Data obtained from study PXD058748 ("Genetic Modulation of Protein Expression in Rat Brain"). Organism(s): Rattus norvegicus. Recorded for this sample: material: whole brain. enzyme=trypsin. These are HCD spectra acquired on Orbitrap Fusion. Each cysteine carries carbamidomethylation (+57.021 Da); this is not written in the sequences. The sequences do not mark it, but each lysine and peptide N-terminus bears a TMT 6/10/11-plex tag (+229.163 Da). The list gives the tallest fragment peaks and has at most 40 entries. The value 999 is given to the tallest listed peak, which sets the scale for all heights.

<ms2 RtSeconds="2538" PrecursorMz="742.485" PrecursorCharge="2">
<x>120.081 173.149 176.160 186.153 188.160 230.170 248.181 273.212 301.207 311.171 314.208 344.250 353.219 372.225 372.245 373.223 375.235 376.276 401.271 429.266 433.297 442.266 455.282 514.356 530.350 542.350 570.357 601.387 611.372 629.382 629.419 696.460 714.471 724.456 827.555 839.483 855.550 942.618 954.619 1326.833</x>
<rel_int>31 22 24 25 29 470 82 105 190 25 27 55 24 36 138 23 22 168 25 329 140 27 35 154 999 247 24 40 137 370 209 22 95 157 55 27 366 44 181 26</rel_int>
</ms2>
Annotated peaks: 530.35 y3, 230.17 whole tag, 629.38 b5, 855.55 b7, 429.27 b3, 542.35 b4, 629.42 y4, 301.21 b1, 954.62 b8, 376.28 y1, 724.46 b6-H2O, 514.36 a4, 433.30 y2, 372.25 b2, 611.37 b5-H2O, 273.21 a1, 344.25 a2, 827.56 a7, 942.62 y7, 601.39 a5, 314.21 internal-ISL, 401.27 a3
Peptide matches:
1) AAGISLIVPGK, 99%
Modifications: only the fixed ones
Molecular formula: C63[13C]8H124N14[15N]2O17
Calculated mass: 1482.9539 Da
Share of listed intensity explained: 88%
Bonds covered: 9 of 10
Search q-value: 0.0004
From protein: RAP1, GTPase activating protein 1, isoform CRA_a (Rap1gap, A6ITE4)
Taxon: Rattus norvegicus
Order not shown by the fragments: none